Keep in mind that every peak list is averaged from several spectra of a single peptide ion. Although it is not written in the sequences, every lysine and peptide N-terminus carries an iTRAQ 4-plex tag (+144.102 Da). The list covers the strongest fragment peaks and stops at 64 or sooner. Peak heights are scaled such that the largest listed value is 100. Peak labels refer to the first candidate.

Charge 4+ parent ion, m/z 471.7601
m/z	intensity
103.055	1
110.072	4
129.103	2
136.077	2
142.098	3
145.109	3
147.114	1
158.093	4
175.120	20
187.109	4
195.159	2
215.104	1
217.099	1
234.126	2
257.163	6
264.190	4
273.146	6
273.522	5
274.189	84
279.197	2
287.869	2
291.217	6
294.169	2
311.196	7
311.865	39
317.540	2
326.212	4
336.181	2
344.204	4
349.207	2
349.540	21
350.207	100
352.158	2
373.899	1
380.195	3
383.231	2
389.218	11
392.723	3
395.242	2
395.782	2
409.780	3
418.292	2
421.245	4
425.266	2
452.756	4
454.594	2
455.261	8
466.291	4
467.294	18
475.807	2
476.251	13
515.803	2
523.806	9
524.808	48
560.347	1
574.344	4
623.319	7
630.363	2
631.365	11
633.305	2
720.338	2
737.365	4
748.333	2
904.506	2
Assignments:
ion	m/z
y1 +R	175.120
y2 +V	274.189
y3 +D	389.218
y4 +S	476.251
y5 +F	623.319
y6 +N	737.365
b3²⁺ +KKE	409.780
b3³⁺	273.522
b4²⁺ +D	467.294
b4³⁺	311.865
b5²⁺ +D	524.808
b5³⁺	350.207
b6²⁺ +V	574.344
b6³⁺	383.231
b7²⁺ +N	631.365
b7³⁺	421.245
y1-NH3	158.093
y2-NH3	257.163
y6-NH3	720.338
b5-H2O²⁺	515.803
internal DV-CO	187.109
internal DV	215.104
cleaved tag	145.109
First choice: KKEDDVNFSDVR 99%
Modified residues: only the fixed ones
Calculated mass: 1883.0114 Da
Intensity explained: 74%
Bond coverage: 9 of 11
From protein: Uncharacterized protein PF3D7_1120000 (PF11_0207, Q8IIG7)
Residues whose order the peaks leave open: K1-E3

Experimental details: The origin of the sample is Plasmodium falciparum. MS2 fragmentation method: HCD.